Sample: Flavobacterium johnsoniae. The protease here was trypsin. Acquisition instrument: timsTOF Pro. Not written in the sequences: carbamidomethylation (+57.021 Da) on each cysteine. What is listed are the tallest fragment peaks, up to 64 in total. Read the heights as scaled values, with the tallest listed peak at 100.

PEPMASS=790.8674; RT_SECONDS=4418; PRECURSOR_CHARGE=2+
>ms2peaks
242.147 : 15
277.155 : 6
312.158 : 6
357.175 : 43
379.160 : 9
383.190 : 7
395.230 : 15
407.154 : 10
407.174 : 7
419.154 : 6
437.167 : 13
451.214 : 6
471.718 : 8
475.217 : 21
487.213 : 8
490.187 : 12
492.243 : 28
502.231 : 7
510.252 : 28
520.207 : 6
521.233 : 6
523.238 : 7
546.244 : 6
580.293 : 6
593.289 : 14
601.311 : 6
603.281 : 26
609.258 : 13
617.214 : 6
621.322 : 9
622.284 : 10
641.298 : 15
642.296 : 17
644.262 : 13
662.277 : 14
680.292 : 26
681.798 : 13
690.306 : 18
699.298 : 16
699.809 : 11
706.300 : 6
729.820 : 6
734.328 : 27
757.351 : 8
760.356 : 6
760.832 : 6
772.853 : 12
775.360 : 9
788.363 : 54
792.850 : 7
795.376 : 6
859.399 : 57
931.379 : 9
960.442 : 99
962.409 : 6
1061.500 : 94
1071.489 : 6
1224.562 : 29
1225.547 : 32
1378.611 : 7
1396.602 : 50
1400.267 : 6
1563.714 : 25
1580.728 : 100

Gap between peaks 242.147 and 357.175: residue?
The separation is 115.028, consistent with aspartate (D) at residue mass 115.027.

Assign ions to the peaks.
| m/z | ion |
|---|---|
| 395.230 | y3+ |
| 510.252 | y4+ |
| 641.298 | y5+ |
| 788.363 | y6+ |
| 859.399 | y7+ |
| 960.442 | y8+ |
| 1061.500 | y9+ |
| 1224.562 | y10+ |
| 1396.602 | y12+ |
| 734.328 | y13++ |
| 242.147 | b3+ |
| 357.175 | b4+ |
| 1071.489 | b10+ |
| 277.155 | y2-NH3+ |
| 492.243 | y4-H2O+ |
| 471.718 | y8-H2O++ |
| 1378.611 | y12-H2O+ |
| 690.306 | y12-NH3++ |
| 502.231 | b5-H2O+ |
| 603.281 | b6-H2O+ |
| 775.360 | b8-H2O+ |
| 1580.728 | prec+ |
| 407.154 | int AGDY |
| 437.167 | int GDYT |

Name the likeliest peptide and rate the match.
IAGDYTTAFMDTFK (confident)

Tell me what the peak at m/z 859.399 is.
m/z 859.399 is assigned as y7+, that is, the last 7 residues (AFMDTFK), charge 1+.

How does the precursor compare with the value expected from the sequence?
The theoretical value, m/z 790.8687, yields a relative error of -1.6 ppm.

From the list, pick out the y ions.
y3, y4, y5, y6, y7, y8, y9, y10, y12 and y13.

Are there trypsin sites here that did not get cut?
There are none.